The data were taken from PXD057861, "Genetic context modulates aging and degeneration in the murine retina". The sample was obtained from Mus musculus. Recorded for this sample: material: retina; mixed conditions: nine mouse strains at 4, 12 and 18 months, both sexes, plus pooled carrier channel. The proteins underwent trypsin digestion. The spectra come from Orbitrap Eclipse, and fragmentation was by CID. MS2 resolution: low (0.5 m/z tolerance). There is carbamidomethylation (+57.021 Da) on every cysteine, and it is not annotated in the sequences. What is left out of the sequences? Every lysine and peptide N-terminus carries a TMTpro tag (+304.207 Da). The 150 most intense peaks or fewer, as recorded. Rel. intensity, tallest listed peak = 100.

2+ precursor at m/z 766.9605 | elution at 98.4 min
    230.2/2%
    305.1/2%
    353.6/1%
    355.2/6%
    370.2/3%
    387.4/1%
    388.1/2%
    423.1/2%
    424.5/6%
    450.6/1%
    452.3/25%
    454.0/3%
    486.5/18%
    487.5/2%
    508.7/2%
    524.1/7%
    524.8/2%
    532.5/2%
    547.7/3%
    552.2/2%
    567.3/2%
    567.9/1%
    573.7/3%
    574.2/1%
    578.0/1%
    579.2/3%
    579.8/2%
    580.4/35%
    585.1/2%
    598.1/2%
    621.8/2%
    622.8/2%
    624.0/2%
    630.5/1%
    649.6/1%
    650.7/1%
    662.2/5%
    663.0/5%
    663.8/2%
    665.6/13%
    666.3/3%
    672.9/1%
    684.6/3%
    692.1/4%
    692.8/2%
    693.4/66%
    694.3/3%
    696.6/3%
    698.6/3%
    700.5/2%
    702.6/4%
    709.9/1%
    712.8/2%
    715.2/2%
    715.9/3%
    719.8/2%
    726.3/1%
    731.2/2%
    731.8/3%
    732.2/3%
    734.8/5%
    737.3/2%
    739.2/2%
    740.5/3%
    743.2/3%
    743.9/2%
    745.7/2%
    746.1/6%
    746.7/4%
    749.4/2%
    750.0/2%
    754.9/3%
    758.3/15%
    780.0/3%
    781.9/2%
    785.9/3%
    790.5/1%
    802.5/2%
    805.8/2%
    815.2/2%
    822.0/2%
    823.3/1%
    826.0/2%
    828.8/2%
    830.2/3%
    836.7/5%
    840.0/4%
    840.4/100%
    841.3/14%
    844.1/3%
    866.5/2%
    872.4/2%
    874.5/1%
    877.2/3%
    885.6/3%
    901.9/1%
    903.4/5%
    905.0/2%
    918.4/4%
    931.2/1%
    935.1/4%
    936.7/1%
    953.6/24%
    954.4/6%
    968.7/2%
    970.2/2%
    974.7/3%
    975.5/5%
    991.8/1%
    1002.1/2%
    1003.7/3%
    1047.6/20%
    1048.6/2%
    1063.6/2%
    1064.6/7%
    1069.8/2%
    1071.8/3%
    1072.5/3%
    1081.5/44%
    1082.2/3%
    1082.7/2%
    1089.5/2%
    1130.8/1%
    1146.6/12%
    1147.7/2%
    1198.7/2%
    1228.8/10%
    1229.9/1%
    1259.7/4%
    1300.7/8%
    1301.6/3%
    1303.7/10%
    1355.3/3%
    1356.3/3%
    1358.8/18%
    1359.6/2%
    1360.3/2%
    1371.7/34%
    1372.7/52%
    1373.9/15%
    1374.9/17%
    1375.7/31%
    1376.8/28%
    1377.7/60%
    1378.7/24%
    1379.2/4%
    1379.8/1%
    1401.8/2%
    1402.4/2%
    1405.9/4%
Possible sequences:
#1 FQIPQEVLVR | 99%
Mods: only the fixed ones; Precursor mass error: +1.1 ppm; Explained intensity: 43%; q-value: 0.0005; Protein match: Rod cGMP-specific 3',5'-cyclic phosphodiesterase subunit beta (Pde6b, P23440); Protein positions: 533-542; Protein's organism: Mus musculus; Order taken from the database: P4-E6
Ions assigned: [(370.2, "y3-NH3+"), (452.3, "b1+"), (486.5, "y4+"), (487.5, "y4+ iso1"), (552.2, "a2+"), (580.4, "b2+"), (665.6, "a3+"), (693.4, "b3+"), (694.3, "b3+ iso1"), (758.3, "precursor-H2O++"), (840.4, "y7+"), (841.3, "y7+ iso1"), (953.6, "y8+"), (954.4, "y8+ iso1"), (1047.6, "b6+"), (1048.6, "b6+ iso1"), (1063.6, "y9-H2O+"), (1064.6, "y9-NH3+"), (1081.5, "y9+"), (1146.6, "b7+"), (1147.7, "b7+ iso1"), (1259.7, "b8+"), (1358.8, "b9+"), (1359.6, "b9+ iso1")]